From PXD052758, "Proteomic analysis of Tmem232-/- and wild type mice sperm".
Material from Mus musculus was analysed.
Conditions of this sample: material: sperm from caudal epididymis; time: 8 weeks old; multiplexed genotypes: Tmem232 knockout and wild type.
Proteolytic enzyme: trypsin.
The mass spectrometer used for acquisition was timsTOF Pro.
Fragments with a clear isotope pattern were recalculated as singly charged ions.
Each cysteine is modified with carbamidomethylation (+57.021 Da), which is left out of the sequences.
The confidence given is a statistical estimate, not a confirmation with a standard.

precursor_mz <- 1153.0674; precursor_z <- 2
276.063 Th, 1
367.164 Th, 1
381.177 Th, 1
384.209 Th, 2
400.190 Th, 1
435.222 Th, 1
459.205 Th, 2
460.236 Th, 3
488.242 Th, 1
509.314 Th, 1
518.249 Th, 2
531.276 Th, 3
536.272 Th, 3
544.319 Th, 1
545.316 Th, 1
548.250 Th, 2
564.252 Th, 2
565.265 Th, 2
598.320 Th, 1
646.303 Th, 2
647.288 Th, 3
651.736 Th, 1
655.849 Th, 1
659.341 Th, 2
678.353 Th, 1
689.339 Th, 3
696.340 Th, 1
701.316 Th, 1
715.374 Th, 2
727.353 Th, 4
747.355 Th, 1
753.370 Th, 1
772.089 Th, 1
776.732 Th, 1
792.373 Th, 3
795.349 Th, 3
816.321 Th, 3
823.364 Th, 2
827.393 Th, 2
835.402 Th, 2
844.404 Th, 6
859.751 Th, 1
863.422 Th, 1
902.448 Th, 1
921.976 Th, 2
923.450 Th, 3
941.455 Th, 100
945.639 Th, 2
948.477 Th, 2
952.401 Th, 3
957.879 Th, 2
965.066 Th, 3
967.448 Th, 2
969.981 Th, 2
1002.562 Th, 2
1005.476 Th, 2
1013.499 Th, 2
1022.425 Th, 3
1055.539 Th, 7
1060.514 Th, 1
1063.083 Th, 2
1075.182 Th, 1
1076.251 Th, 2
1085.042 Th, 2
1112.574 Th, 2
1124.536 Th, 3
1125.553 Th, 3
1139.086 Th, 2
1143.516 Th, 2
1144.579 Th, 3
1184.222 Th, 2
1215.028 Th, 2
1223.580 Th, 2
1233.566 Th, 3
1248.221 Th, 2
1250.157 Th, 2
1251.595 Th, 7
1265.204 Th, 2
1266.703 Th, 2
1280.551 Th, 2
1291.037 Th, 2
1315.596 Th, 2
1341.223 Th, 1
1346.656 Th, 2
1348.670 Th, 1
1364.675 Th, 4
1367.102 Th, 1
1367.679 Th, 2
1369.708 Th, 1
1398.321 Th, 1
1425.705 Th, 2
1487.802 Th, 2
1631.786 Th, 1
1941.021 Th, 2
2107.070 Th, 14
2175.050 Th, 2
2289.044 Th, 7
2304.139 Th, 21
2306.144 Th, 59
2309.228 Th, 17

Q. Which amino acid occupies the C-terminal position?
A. Lysine, i.e. K.

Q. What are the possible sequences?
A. {"SLESFLDCSLVLPPTDAPSEK": 0.99}

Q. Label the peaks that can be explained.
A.
y4: 460.236
y5: 531.276
y6: 646.303
b6-H2O: 659.341
y7: 747.355
b7: 792.373
y8: 844.404
y9-H2O: 923.450
y9: 941.455
b8: 952.401
b11-H2O: 1233.566
b11: 1251.595
y12: 1266.703
b12-H2O: 1346.656
b12: 1364.675

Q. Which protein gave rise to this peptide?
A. Band 3 anion transport protein (Slc4a1, P04919), residues 323 to 343.

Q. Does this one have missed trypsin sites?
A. Zero.

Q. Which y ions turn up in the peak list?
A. y4, y5, y6, y7, y8, y9 and y12.

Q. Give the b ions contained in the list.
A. b7, b8, b11 and b12.